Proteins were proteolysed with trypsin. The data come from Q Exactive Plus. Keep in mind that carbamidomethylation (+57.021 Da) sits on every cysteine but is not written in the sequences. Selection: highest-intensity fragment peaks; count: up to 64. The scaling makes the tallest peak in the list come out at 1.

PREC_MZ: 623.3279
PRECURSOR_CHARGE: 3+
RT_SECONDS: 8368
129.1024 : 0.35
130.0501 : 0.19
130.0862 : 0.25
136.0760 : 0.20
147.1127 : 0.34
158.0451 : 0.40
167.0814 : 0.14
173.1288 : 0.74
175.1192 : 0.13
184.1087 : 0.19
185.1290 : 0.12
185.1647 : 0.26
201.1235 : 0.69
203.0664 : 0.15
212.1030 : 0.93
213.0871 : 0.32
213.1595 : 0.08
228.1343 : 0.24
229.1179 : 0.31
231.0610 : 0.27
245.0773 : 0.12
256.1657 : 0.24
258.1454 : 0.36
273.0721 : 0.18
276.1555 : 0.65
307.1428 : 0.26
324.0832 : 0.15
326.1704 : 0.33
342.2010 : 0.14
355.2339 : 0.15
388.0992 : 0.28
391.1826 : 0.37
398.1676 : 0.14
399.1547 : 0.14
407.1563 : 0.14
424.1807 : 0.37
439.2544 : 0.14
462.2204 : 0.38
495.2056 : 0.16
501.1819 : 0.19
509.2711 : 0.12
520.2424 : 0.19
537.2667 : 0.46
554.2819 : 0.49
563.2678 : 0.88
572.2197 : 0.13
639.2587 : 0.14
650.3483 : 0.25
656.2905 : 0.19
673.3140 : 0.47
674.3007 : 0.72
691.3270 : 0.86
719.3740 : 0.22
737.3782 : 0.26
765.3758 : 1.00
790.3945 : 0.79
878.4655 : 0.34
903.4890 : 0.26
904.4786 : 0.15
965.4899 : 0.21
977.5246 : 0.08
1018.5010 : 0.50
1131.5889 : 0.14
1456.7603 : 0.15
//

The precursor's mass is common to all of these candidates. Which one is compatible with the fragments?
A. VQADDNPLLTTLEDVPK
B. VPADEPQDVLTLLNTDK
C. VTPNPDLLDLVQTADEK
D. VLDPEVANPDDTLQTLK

Answer: C, VTPNPDLLDLVQTADEK. In terms of matched b and y ions, the counts are 2 for A, 1 for B, 14 for C and 3 for D.

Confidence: 0.99
Peaks accounted for:
y1-H2O 129.1024
y1-NH3 130.0862
y1 147.1127
a2 173.1288
internal PN-CO 184.1087
internal LV-CO 185.1647
b2 201.1235
internal PN 212.1030
internal PD 213.0871
internal LV 213.1595
internal VQ 228.1343
internal DL 229.1179
internal DE 245.0773
y2-H2O 258.1454
y2 276.1555
internal PDL 326.1704
internal DLL 342.2010
y3 391.1826
internal PNPD 424.1807
internal PDLL 439.2544
y4 462.2204
b5 509.2711
internal PNPDL 537.2667
internal PDLLD 554.2819
y5 563.2678
internal PNPDLL 650.3483
y6-H2O 673.3140
y6-NH3 674.3007
y6 691.3270
b7-H2O 719.3740
b7 737.3782
y7 790.3945
b9 965.4899
y9 1018.5010
y10 1131.5889
y13 1456.7603